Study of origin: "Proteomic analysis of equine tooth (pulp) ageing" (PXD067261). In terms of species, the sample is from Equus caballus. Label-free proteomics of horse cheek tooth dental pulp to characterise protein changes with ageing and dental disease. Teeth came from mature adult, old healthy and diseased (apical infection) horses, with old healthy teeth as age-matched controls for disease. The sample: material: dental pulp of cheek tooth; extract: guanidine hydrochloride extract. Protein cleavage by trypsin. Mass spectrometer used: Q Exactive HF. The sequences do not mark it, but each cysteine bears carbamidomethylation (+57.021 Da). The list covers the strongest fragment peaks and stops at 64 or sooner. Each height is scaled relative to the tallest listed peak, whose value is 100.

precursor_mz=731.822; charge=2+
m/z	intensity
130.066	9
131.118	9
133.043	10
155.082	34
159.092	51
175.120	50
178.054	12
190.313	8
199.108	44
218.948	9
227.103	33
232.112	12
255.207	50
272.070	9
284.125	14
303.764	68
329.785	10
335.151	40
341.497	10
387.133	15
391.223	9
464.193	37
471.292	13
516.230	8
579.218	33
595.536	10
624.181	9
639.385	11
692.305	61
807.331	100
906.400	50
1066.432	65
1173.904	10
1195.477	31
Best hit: IGPECVDIDECR [near certain, 99%]
Formula: C58H95N17O23S2; Theoretical neutral mass: 1461.6228 Da; Explained intensity: 65%; Backbone bonds with an ion: 9 of 11; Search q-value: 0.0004; Protein: EGF-containing fibulin-like extracellular matrix protein 2 (EFEMP2, A0A5F5PL54); Order not fixed by the main ion series: I1-P3
Fragment annotation: y1 +R 175.120, y2 +C 335.151, y3 +E 464.193, y4 +D 579.218, y5 +I 692.305, y6 +D 807.331, y7 +V 906.400, y8 +C 1066.432, y9 +E 1195.477, int GP 155.082, int PE-CO 199.108, int PE 227.103, int GPE 284.125, int PEC 387.133, Imm-C(cam) 133.043